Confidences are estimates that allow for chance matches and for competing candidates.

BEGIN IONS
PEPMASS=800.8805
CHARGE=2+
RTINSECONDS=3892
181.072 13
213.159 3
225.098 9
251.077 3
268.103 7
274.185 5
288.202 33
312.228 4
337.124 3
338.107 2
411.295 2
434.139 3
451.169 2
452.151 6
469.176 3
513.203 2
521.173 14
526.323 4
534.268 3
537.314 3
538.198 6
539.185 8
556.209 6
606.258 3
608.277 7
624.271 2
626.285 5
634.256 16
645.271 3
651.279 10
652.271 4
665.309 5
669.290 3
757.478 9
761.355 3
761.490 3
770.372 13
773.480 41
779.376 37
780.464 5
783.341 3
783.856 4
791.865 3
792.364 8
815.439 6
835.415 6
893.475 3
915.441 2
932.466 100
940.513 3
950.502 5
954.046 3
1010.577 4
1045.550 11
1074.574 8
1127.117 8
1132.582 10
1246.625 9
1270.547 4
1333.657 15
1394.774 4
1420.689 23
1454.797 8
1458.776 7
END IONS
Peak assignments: 288.202: y2, 534.268: y4, 665.309: y5, 835.415: y7, 932.466: y8, 1045.550: y9, 1132.582: y10, 1246.625: y11, 1333.657: y12, 1420.689: y13, 181.072: b1, 268.103: b2, 469.176: b4, 556.209: b5, 669.290: b6, 915.441: y8-NH3, 337.124: b3-H2O, 451.169: b4-H2O, 452.151: b4-NH3, 538.198: b5-H2O, 539.185: b5-NH3, 651.279: b6-H2O, 652.271: b6-NH3, 792.364: parent-NH3++, 645.271: int(PGLMMD)
Best candidate: (carb)-HSSNSLPGLMMDLR (confident, 99%)
Modified residues: carbamylation on the N-terminus | Formula: C65H109N21O22S2 | Explained intensity: 53% | Bonds covered: 10 of 13 | Protein: Vacuolar protein sorting-associated protein 45 (VPS45, Q9NRW7) | Position in protein: 398-411 | Neutral mass: 1599.746 Da

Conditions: The sample was obtained from Homo sapiens. Sample conditions: strain: BT-474; material: cultured breast cancer cells; extract: full proteome, hydrophilic strong anion exchange fractionation; fraction: 5. The digesting enzyme was trypsin. The fragmentation method was HCD.